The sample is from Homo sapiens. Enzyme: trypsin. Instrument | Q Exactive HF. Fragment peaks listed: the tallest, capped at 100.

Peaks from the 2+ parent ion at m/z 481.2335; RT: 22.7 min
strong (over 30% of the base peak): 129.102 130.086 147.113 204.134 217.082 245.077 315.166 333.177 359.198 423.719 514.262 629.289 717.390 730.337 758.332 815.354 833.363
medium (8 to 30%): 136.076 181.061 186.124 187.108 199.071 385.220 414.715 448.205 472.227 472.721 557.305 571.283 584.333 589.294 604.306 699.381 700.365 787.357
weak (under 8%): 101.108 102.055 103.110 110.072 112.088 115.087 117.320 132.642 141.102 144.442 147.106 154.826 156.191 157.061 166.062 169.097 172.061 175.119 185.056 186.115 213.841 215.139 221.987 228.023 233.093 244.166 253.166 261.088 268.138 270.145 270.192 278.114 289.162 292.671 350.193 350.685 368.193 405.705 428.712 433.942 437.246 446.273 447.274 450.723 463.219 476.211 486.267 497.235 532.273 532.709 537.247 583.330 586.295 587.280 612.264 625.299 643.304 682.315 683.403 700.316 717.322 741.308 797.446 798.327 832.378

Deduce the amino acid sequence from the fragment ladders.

In neutral form, the 2+ precursor at m/z 481.2335 has a mass of 960.452 Da.

y ions in order from the C-terminus, measured from water plus a proton (19.018):
y1 147.113: +128.095 = K
y2 204.134: +57.021 = G
y3 333.177: +129.043 = E
y4 448.205: +115.028 = D
y5 604.306: +156.101 = R
y6 717.390: +113.084 = L/I
Gap from the last y ion to MH+: 244.07 = possibly D + E, or M(+15.99) + P

b ladder as read from the N-terminus, with a proton (1.007) as the base:
b2 245.077: +244.070 = possibly D + E, or M(+15.99) + P
b4 514.262: +269.185 = possibly L/I + R
b5 629.289: +115.027 = D
b6 758.332: +129.043 = E
b7 815.354: +57.022 = G
Whole peptide (MH+, less water) minus the last b ion: 128.10 = K

Combined: (244.070 Da)LRDEGK. These steps give only the mass of each gap. L stands for leucine or isoleucine, which have the same mass.

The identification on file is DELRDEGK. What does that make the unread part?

DE weighs 244.070, for the gap of 244.070.
Its calculated mass is 960.451 Da, and the precursor gives 960.452.

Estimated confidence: 99%
What each peak is: 129.102 (y1-H2O), 204.134 (y2), 629.289 (b5), 758.332 (b6), 315.166 (y3-H2O), 130.086 (y1-NH3), 217.082 (a2), 423.719 (y7(2+)), 815.354 (b7), 359.198 (y6(2+)), 333.177 (y3), 147.113 (y1), 245.077 (b2), 717.390 (y6), 730.337 (a6), 514.262 (b4), 186.124 (y2-H2O), 604.306 (y5), 472.227 (p-H2O(2+)), 414.715 (y7-H2O(2+)), 472.721 (p-NH3(2+)), 699.381 (y6-H2O), 787.357 (a7), 187.108 (y2-NH3), 385.220 (int LRD), 448.205 (y4), 700.365 (y6-NH3), 486.267 (a4), 102.055 (imm E), 587.280 (y5-NH3), 586.295 (y5-H2O), 101.108 (imm K), 612.264 (b5-NH3), 741.308 (b6-NH3), 350.193 (y6-H2O(2+)), 798.327 (b7-NH3), 112.088 (imm R-NH3), 350.685 (y6-NH3(2+)), 497.235 (b4-NH3), 270.192 (int LR)